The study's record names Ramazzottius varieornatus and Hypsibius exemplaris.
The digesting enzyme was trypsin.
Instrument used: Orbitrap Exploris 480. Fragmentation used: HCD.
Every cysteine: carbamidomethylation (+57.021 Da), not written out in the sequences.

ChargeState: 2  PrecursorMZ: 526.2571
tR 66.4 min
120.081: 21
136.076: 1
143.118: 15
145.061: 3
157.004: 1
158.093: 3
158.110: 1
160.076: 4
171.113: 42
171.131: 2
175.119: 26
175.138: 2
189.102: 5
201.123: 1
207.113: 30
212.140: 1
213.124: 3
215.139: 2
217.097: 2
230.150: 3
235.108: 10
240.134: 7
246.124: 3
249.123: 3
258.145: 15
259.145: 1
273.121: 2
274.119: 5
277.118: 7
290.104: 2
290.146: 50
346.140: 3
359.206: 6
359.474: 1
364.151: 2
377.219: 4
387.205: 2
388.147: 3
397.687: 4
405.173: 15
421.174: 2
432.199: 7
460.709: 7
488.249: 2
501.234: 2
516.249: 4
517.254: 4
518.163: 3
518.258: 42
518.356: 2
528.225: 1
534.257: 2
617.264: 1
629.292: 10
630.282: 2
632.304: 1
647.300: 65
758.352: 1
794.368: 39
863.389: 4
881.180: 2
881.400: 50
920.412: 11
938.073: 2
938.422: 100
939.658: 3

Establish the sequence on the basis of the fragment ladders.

Precursor record: m/z 526.2571 | charge 2+ | neutral mass 1050.500 Da.

The y-ion series, read from the C-terminus, with a start of 19.018 (water plus a proton):
y1 175.119: +156.101 = R
y2 290.146: +115.027 = D
y3 405.173: +115.027 = D
y4 518.258: +113.085 = L/I
y5 647.300: +129.042 = E
y6 794.368: +147.068 = F
y7 881.400: +87.032 = S
y8 938.422: +57.022 = G
From the last y ion to the whole peptide (MH+): 113.08 = L/I

b ions: N-terminus first, starting mass one proton (1.007):
b2 171.113: +170.106 = a gap (could be A + V, or G + L/I, in either order)
b3 258.145: +87.032 = S
b5 534.257: +276.112 = a gap (could be E + F, in either order)

Peptide match LGSFELDDR; calc. mass 1050.498 Da. Note that the steps do not separate L from I.

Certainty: secure, 99%
Identified fragments: 938.422 is y8; 647.300 is y5; 290.146 is y2; 881.400 is y7; 171.113 is b2; 518.258 is y4; 794.368 is y6; 207.113 is int SF-28; 175.119 is y1; 120.081 is imm(F); 258.145 is b3; 405.173 is y3; 143.118 is a2; 920.412 is y8-18; 235.108 is int SF; 629.292 is y5-18; 240.134 is b3-18; 460.709 is y8-18^2; 277.118 is int FE; 432.199 is y7-18^2; 517.254 is precursor-18^2; 397.687 is y6^2; 863.389 is y7-18; 516.249 is b5-18; 346.140 is int SFE-18; 145.061 is int GS; 388.147 is y3-17; 249.123 is int FE-28; 158.093 is y1-17; 230.150 is a3; 421.174 is int GSFE; 217.097 is int SF-18; 364.151 is int SFE; 534.257 is b5; 273.121 is y2-17; 501.234 is y4-17; 387.205 is b4-18